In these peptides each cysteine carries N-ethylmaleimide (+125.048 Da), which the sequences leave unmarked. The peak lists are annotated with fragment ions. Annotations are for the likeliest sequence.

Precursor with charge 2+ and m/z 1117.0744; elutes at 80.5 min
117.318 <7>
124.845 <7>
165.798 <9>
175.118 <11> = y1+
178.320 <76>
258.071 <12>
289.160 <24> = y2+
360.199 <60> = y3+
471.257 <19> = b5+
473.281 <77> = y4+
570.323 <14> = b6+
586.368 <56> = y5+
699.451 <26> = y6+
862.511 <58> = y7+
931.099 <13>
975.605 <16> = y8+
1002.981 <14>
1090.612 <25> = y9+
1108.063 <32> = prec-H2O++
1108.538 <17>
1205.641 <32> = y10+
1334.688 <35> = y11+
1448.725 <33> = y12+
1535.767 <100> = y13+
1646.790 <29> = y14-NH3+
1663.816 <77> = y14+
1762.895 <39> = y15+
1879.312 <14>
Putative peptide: LAGTQVQSNEDDIYLLLANR (99%)
Elemental formula: C96H157N27O34; Mass error: -2.0 ppm; Intensity explained: 82%; Cleavages seen: 15 of 19; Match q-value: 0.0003; Residues whose order the peaks leave open: L1-Q5

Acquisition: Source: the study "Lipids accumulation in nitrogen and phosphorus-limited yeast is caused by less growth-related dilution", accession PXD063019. Species listed for the study: Yarrowia lipolytica and Rhodotorula toruloides. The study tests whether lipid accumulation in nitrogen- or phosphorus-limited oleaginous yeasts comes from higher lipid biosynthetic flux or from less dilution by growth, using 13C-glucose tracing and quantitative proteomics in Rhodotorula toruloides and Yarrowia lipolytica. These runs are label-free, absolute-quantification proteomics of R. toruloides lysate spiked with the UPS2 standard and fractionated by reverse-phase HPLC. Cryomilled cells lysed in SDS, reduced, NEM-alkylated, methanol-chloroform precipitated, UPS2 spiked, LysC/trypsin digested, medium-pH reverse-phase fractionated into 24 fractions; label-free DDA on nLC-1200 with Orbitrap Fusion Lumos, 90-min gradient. The sample: strain: IFO0880; material: cells; method: label-free data-dependent acquisition, Orbitrap Fusion Lumos. Proteins were proteolysed with trypsin. For these spectra the fragmentation method was HCD.